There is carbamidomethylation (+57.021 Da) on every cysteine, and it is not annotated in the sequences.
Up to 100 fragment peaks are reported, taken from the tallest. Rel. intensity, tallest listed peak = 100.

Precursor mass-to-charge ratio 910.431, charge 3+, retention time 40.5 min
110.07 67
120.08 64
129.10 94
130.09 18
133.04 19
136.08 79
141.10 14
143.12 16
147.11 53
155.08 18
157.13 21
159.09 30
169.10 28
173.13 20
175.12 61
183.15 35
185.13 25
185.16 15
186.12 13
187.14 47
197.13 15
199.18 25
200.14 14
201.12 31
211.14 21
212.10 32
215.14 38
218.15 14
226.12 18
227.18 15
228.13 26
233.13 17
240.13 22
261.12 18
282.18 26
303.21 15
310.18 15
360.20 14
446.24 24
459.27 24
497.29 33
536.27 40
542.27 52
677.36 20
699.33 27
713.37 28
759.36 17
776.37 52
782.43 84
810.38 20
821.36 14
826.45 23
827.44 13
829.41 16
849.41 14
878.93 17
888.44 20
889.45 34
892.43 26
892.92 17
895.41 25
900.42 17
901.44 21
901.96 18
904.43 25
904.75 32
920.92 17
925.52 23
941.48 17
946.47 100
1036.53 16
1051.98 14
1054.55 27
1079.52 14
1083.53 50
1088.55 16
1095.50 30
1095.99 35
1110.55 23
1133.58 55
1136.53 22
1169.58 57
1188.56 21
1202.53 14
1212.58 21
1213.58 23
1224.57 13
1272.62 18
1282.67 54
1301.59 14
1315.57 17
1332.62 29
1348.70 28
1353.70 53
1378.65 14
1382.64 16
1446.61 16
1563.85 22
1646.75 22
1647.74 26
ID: KGPAWSNSLFEDNAEHGLGMEVGQR (prob. 99%)
PTMs: none | Molecular formula: C117H177N35O39S | Calculated mass: 2728.2664 Da | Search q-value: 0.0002
What each peak is:
110.07  imm. H
120.08  imm. F
159.09  imm. W
169.10  b2-NH3
175.12  y1
186.12  b2
226.12  int GPA
228.13  int GLG
360.20  y3
459.27  y4
536.27  b10-NH3^2
542.27  y10^2
699.33  y13^2
759.36  b14^2
776.37  y7
810.38  b8-H2O
821.36  y15^2
889.45  y8
904.43  prec-H2O^3
904.75  prec-NH3^3
920.92  b17^2
941.48  b9
946.47  y9
1051.98  y19^2
1083.53  y10
1088.55  b10
1095.50  y20^2
1212.58  y11
1213.58  y11 isotope
1332.62  b12
1646.75  b15
Looks chimeric with: GSLPIALDEVITDGHKR, charge 2, m/z 911.00; its peaks: y2 303.21, y4 497.29, y6 713.37, y7 826.45, y8 925.52, y10 1169.58, y11 1282.67, y12 1353.70, y14 1563.85

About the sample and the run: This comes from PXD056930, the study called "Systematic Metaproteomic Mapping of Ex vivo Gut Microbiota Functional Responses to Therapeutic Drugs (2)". Peptides were produced with trypsin as the protease. Precursors were fragmented using HCD; instrument: Orbitrap Exploris 480.